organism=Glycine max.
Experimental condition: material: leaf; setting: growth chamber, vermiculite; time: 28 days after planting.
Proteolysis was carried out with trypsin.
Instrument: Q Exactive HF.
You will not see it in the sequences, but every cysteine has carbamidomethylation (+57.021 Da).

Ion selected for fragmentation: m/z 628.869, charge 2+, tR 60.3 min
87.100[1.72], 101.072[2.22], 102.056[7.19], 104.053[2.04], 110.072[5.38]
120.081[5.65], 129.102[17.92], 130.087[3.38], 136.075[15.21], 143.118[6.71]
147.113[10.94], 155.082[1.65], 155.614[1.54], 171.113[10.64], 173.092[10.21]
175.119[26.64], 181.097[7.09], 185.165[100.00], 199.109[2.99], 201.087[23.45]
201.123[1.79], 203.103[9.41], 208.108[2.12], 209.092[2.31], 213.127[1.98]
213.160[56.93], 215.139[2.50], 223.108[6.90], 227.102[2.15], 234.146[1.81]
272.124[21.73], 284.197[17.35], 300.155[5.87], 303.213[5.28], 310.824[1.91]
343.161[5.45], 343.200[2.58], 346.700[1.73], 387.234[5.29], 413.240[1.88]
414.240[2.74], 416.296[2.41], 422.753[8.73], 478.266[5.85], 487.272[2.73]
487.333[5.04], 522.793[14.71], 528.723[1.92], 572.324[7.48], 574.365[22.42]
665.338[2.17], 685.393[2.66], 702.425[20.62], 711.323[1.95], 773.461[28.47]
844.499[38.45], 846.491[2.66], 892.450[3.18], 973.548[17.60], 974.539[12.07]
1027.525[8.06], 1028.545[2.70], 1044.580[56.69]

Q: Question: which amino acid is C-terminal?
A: Arginine (R)

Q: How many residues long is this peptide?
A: The peptide is 12 residues long.

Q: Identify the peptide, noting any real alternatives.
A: LVAEAAQSALKR
Match confidence: high, 99%
Close rivals: none found

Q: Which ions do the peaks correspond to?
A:
- Q immonium, 101.072
- E immonium, 102.056
- int. VA-CO, 143.118
- int. VA, 171.113
- int. AE-CO, 173.092
- y1+, 175.119
- a2+, 185.165
- int. AE, 201.087
- b2+, 213.160
- int. AEA, 272.124
- b3+, 284.197
- int. VAE, 300.155
- y2+, 303.213
- int. AEAA, 343.161
- y6-NH3++, 343.200
- y7++, 387.234
- b4+, 413.240
- y8-NH3++, 414.240
- y3+, 416.296
- y8++, 422.753
- y9-H2O++, 478.266
- y9++, 487.272
- y4+, 487.333
- y10++, 522.793
- y11++, 572.324
- y5+, 574.365
- y6-NH3+, 685.393
- y6+, 702.425
- y7+, 773.461
- y8+, 844.499
- y9+, 973.548
- y10+, 1044.580

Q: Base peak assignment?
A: Identity of m/z 185.165: a2+ - the first 2 residues (LV), charge 1+, minus CO.

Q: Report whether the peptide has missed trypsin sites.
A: The missed-cleavage count is 1, with no cut after K11.